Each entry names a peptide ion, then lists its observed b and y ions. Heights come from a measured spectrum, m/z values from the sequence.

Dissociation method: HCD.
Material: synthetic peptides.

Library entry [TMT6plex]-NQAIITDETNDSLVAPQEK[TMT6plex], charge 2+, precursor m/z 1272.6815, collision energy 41
344.213	390	b1+
376.276	380	y1+
472.272	669	b2+
505.318	220	y2+
543.309	999	b3+
633.377	60	y3+
656.393	669	b4+
730.430	779	y4+
769.477	280	b5+
801.467	290	y5+
870.525	70	b6+
900.535	30	y6+
985.552	120	b7+
1100.651	20	y8+
1114.594	40	b8+
1215.678	20	y9+

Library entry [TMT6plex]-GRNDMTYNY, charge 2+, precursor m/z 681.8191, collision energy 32
182.081	120	y1+
296.124	190	y2+
336.685	859	b4++
402.205	110	b5++
452.729	270	b6++
459.187	40	y3+
534.261	300	b7++
557.336	20	b3+
591.282	999	b8++
672.363	250	b4+
691.276	30	y5+
803.403	70	b5+
904.451	160	b6+
1067.514	190	b7+
1181.557	90	b8+

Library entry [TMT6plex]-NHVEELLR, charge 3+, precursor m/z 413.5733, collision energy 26
175.119	100	y1+
241.140	400	b2++
288.203	50	y2+
290.674	180	b3++
344.213	150	b1+
355.195	170	b4++
379.724	40	y6++
401.287	120	y3+
419.716	140	b5++
448.253	20	y7++
476.258	40	b6++
481.272	999	b2+
530.330	350	y4+
580.340	30	b3+
659.372	929	y5+
758.441	130	y6+

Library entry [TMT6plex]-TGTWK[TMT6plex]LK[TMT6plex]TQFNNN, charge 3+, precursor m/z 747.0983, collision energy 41
133.061	639	y1+
247.104	410	y2+
331.218	999	b1+
361.147	110	y3+
388.239	430	b2+
489.287	719	b3+
508.215	40	y4+
516.816	759	b5++
573.358	400	b6++
675.366	270	b4+
751.987	360	b7++
782.964	80	y9++
802.511	140	b8++
866.540	210	b9++
876.004	70	y10++
955.038	120	y12++
1032.624	340	b5+
1094.579	110	y7+
1145.708	110	b6+
1207.663	60	y8+

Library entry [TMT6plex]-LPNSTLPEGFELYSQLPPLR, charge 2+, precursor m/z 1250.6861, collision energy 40
175.119	170	y1+
343.254	999	b1+
385.256	50	y3+
440.307	40	b2+
482.309	519	y4+
554.350	100	b3+
595.393	110	y5+
641.382	150	b4+
723.451	50	y6+
742.430	310	b5+
810.483	100	y7+
855.514	290	b6+
973.547	90	y8+
1081.609	50	b8+
1086.631	200	y9+
1138.631	40	b9+
1215.673	60	y10+
1362.742	50	y11+
1414.742	50	b11+
1419.763	280	y12+
1548.806	70	y13+
1645.858	789	y14+
1758.943	100	y15+
1859.990	40	y16+
1947.022	40	y17+

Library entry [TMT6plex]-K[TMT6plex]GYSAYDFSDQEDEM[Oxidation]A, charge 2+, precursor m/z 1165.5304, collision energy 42
237.090	521	y2+
587.428	999	b1+
644.450	434	b2+
695.874	304	b8++
739.390	130	b9++
796.904	739	b10++
807.513	434	b3+
860.933	87	b11++
894.545	565	b4+
965.582	434	b5+
982.968	87	b13++
1128.645	130	b6+
1243.672	869	b7+
1390.741	43	b8+
1592.800	87	b10+

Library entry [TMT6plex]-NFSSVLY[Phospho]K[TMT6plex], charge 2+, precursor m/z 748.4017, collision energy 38
344.213	999	b1+
376.276	609	y1+
491.282	539	b2+
578.314	430	b3+
619.305	470	y2+
665.346	529	b4+
732.389	579	y3+
764.414	559	b5+
831.458	220	y4+
877.498	400	b6+
918.490	230	y5+
1005.522	290	y6+
1120.528	110	b7+
1152.590	180	y7+

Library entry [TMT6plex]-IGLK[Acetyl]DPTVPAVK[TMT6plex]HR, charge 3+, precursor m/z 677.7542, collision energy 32
175.119	100	y1+
312.178	10	y2+
343.254	80	b1+
399.750	30	b5++
400.276	40	b2+
448.276	10	b6++
468.801	280	y6++
498.800	20	b7++
513.360	50	b3+
518.335	30	y7++
568.859	20	y8++
617.385	999	y9++
669.436	20	y3+
674.899	20	y10++
683.465	80	b4+
759.951	10	y11++
798.492	589	b5+
839.541	20	y5+
845.004	50	y13++
860.542	20	b12++
929.072	40	b13++
936.594	290	y6+
996.593	40	b7+
1035.662	20	y7+
1095.661	20	b8+
1233.763	30	y9+